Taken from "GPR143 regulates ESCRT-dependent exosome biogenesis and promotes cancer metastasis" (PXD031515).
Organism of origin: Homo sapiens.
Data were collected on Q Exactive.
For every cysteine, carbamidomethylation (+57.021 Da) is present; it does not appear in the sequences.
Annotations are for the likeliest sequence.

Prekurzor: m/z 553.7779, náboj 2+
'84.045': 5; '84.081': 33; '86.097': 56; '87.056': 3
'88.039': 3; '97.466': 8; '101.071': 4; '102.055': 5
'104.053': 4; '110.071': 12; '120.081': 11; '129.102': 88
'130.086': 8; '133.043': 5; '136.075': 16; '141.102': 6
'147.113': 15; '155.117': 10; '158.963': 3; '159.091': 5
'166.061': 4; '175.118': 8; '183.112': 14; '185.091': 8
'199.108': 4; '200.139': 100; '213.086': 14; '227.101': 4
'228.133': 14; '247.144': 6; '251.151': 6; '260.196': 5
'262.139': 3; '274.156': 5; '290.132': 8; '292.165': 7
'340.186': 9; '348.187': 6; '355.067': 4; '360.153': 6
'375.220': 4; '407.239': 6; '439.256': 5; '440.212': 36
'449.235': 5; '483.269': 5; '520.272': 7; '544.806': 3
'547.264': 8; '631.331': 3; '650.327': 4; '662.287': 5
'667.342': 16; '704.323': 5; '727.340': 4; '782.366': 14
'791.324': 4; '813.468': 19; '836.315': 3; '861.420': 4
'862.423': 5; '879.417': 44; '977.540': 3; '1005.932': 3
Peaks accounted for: nothing assigned
Candidate: not identified
Precursor neutral mass: 1105.541 Da